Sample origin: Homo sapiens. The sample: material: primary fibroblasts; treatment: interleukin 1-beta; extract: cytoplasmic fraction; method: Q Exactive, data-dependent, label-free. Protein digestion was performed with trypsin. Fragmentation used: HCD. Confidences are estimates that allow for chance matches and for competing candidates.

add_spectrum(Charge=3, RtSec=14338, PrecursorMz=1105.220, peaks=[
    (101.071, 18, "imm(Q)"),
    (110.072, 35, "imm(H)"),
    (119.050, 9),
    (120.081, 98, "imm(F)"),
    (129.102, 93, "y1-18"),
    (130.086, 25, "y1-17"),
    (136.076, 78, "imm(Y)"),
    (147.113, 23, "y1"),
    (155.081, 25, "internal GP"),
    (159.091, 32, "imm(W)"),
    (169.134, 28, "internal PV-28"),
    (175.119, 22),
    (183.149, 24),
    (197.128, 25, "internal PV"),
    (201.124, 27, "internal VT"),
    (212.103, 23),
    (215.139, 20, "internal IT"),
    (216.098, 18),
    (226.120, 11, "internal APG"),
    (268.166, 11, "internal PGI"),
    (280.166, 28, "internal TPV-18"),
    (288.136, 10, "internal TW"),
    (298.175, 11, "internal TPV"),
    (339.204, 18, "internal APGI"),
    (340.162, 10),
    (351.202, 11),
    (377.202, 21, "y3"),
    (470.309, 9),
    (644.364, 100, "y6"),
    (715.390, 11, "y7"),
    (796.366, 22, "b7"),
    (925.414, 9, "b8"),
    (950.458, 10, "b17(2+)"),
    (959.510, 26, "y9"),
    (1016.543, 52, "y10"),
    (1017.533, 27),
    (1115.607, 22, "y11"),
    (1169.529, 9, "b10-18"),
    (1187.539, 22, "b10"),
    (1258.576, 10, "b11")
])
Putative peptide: EALDHMVEYVAQN[+0.9840]TPVTWLVGPFAPGITEK - 0.60 / EALDHMVEYVAQ[+0.9840]NTPVTWLVGPFAPGITEK - 0.25 / none of these - 0.15
Observed mass: 3312.638 Da